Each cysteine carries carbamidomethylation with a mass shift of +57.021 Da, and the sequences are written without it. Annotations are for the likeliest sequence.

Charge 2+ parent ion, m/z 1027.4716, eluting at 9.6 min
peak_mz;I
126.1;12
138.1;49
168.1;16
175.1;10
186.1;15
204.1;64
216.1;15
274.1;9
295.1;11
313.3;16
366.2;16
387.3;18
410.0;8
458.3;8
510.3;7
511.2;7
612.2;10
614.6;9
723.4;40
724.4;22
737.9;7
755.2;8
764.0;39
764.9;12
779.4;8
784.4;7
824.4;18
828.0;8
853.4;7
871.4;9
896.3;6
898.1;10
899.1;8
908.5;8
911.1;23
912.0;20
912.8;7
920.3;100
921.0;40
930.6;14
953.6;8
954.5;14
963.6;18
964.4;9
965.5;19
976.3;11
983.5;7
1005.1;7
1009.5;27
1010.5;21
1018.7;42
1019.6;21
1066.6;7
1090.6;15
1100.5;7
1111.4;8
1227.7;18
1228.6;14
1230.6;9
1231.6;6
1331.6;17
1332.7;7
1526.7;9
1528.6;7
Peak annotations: 175.1 [y1], 216.1 [b2], 295.1 [b3-H2O], 313.3 [b3], 387.3 [y3], 458.3 [y4], 510.3 [b5-H2O], 511.2 [b5-NH3], 614.6 [y11^2], 723.4 [y7], 724.4 [y7 isotope], 764.0 [y14^2], 824.4 [y8], 828.0 [y15^2], 871.4 [y16^2], 911.1 [y17-H2O^2], 920.3 [y17^2], 953.6 [y9], 1018.7 [prec-H2O^2], 1090.6 [y10], 1227.7 [y11], 1228.6 [y11 isotope], 1230.6 [b11], 1231.6 [b11 isotope], 1331.6 [b12], 1332.7 [b12 isotope], 1526.7 [y14]
ID: SQPSQPSDHHETPPAAPDR
Estimated confidence: confident, 99%
PTMs: none
Elemental formula: C85H128N28O32
Monoisotopic mass: 2052.9249 Da
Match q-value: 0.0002
Species: Homo sapiens
Neutral mass: 2052.929 Da

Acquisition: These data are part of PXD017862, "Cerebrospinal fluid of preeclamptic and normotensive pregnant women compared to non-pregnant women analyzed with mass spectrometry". The biological source of the sample is Homo sapiens. Recorded for this sample: material: cerebrospinal fluid; clinical group: preeclampsia. For digestion, trypsin was used. Acquisition instrument: Orbitrap Fusion Lumos. Fragment m/z values are accurate only to about 0.5.